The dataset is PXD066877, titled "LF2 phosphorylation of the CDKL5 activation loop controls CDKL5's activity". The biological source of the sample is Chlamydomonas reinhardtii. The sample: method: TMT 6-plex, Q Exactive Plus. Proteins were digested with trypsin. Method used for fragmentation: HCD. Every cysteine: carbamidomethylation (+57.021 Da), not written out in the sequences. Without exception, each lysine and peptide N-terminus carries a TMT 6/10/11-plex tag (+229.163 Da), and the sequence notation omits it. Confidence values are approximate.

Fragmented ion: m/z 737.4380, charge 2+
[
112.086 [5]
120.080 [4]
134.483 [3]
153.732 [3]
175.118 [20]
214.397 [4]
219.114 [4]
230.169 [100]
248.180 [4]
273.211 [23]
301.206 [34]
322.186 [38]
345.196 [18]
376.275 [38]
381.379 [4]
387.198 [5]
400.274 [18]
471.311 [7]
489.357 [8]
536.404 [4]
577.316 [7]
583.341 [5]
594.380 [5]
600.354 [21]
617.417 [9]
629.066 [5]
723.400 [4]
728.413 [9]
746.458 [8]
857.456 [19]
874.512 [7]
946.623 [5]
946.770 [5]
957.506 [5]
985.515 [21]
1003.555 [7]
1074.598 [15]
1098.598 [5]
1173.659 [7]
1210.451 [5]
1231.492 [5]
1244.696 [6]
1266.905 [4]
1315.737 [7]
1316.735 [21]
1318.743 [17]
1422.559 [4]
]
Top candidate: AVAEQEQLK - 99%
PTMs: only the fixed ones
Formula: C59[13C]8H114N14[15N]2O20
Precursor error: +0.7 ppm
Backbone bonds with an ion: 8 of 8
Protein's organism: Chlamydomonas reinhardtii
Observed mass: 1472.861 Da
Order not shown by the fragments: none
Identified fragments:
ion	m/z
y1+	376.28
y2+	489.36
y3+	617.42
y4+	746.46
y5+	874.51
y6+	1003.56
y7+	1074.60
y8+	1173.66
b1+	301.21
b2+	400.27
b3+	471.31
b4+	600.35
b5+	728.41
b6+	857.46
b7+	985.52
b8+	1098.60
a1+	273.21
whole tag	230.17